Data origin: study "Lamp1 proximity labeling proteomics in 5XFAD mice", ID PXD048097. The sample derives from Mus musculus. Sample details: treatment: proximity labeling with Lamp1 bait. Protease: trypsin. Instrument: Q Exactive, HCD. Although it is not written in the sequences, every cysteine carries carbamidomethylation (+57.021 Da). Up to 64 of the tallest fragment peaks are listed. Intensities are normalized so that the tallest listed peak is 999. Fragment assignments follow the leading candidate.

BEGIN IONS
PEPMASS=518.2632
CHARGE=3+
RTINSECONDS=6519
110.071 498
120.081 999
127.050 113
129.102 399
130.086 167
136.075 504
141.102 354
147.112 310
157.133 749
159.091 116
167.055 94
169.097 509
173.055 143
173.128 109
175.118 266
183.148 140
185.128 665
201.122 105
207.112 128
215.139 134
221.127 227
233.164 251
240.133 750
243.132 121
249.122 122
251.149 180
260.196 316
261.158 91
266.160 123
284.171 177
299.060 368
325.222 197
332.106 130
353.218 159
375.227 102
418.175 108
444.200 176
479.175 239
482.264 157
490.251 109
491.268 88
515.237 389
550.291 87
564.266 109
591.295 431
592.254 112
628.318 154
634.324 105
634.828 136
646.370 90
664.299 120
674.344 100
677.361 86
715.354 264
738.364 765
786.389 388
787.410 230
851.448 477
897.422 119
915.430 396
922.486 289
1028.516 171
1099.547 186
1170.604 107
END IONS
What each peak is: 147.112 -> y1 +K; 284.171 -> y2 +H; 444.200 -> y3 +C; 515.237 -> y4 +A; 628.318 -> y5 +I; 715.354 -> y6 +S; 786.389 -> y7 +A; 915.430 -> y8 +E; 1028.516 -> y9 +L; 1099.547 -> y10 +A; 634.324 -> y12^2+ +PA; 173.055 -> b2 +GD; 129.102 -> y1-H2O; 130.086 -> y1-NH3; 266.160 -> y2-H2O; 897.422 -> y8-H2O; 240.133 -> int PAA; 353.218 -> int LPAA; 110.071 -> H immonium; 634.828 -> y12^2+ iso1
Likeliest peptide: GDLPAALEASIACHK (confident, 99%)
Mods: only the fixed ones; Theoretical neutral mass: 1551.7715 Da; Intensity explained: 33%; Backbone bonds with an ion: 12 of 14; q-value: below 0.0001; Neutral mass: 1551.768 Da; Order not fixed by the main ion series: G1-D2, P4-A5